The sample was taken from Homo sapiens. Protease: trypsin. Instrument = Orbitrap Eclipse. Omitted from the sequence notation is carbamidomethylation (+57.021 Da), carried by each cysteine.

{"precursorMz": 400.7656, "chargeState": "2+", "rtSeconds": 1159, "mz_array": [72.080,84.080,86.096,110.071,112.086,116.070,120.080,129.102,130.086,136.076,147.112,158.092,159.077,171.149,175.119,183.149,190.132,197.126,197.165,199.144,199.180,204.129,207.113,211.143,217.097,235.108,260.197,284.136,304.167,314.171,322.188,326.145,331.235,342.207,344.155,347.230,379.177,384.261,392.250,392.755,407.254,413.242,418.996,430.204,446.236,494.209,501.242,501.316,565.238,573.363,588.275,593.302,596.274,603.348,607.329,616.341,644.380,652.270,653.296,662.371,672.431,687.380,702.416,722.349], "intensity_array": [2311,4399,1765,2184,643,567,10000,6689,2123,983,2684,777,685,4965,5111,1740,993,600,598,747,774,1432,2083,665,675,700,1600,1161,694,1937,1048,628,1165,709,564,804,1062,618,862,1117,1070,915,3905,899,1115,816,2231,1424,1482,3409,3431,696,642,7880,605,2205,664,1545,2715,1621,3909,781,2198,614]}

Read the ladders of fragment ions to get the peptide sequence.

The neutral mass of the precursor (m/z 400.7656, 2+) is 799.517 Da.

In the y series, reading runs from the C-terminus and begins at water plus a proton (19.018):
y1 147.112: +128.094 = K
y2 260.197: +113.085 = L/I
y3 331.235: +71.038 = A
y5 573.363: +242.128 = tentatively E + L/I, or K + N, order unknown
y6 672.431: +99.068 = V
Step from the last y ion to MH+: 128.09 = K

Partial sequence: KV<242.128>ALK. Each L may be isoleucine.

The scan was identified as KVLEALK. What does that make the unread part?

The gap of 242.128 is LE, calculated 242.127.
The whole peptide comes to 799.517 Da, against 799.517 measured.

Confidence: confident
Marked peaks:
imm(V) 72.080
imm(K-NH3) 84.080
imm(L/I) 86.096
y1-H2O 129.102
y1-NH3 130.086
y1 147.112
b2-NH3 211.143
y2 260.197
y3 331.235
parent-NH3++ 392.250
y5 573.363
y6 672.431
Another precursor seems to contribute: RLHAEFAAER/3 at m/z 400.55, with y1 175.119, b3 407.254, y4 446.236, y5 593.302, b5 607.329, y6 722.349